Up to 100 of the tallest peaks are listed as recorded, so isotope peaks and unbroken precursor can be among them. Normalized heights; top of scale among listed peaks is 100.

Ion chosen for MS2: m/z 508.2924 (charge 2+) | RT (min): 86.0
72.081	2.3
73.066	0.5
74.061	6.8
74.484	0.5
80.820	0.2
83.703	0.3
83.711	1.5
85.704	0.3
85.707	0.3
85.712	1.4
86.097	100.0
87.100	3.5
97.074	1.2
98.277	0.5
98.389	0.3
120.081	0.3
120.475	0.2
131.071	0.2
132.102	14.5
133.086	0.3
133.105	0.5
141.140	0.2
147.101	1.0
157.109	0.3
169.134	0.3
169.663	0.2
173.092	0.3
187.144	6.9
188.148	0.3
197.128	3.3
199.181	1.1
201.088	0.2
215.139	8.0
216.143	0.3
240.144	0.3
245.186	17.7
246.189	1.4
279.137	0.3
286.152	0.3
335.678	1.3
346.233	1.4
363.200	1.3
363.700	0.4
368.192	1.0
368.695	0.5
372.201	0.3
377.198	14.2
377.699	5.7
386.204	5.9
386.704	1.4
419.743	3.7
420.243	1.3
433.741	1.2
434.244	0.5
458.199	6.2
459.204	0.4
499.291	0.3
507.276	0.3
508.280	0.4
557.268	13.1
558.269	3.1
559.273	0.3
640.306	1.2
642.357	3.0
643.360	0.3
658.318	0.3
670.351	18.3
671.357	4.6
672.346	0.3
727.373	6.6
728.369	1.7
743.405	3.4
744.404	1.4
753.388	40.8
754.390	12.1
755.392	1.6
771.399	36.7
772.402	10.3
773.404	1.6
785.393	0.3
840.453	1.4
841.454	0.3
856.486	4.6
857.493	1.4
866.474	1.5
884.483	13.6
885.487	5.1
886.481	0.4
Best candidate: REGDVITII
Confidence: possible, 50%
Runners-up: REGDVLTLL [possible, 50%]
The sequence fits with Ile and with Leu.
Measured neutral mass: 1014.570 Da
Peak labels, assuming the first: 132.102 = y1 +I, 245.186 = y2 +I, 346.233 = y3 +T, 286.152 = b2 +RE, 458.199 = b4 +GD, 557.268 = b5 +V, 279.137 = b5^2, 670.351 = b6 +I, 335.678 = b6^2, 771.399 = b7 +T, 386.204 = b7^2, 884.483 = b8 +I, 753.388 = b7-H2O, 377.198 = b7-H2O^2, 866.474 = b8-H2O, 433.741 = b8-H2O^2, 642.357 = a6, 743.405 = a7, 856.486 = a8, 499.291 = precursor-H2O^2, 187.144 = IT-CO internal, 197.128 = IT-H2O internal, 215.139 = IT internal, 72.081 = immonium V, 74.061 = immonium T, 86.097 = immonium L/I, 87.100 = immonium L/I isotope, 133.105 = y1 isotope, 188.148 = IT-CO internal isotope, 216.143 = IT internal isotope, 246.189 = y2 isotope, 377.699 = b7-H2O^2 isotope, 386.704 = b7^2 isotope, 434.244 = b8-H2O^2 isotope, 459.204 = b4 isotope, 558.269 = b5 isotope, 559.273 = b5 2nd isotope, 643.360 = a6 isotope, 671.357 = b6 isotope, 744.404 = a7 isotope, 754.390 = b7-H2O isotope, 755.392 = b7-H2O 2nd isotope, 772.402 = b7 isotope, 773.404 = b7 2nd isotope, 857.493 = a8 isotope, 885.487 = b8 isotope

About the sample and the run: The origin of the sample is Homo sapiens. Conditions of this sample: strain: HMy2.C1R transfected with HLA-B*40:02; material: B lymphoblastoid cells; extract: HLA class I-bound peptides (W6/32 immunoaffinity, acid elution). These peptides were analyzed without prior protease digestion. Instrument and fragmentation method: Q Exactive, HCD.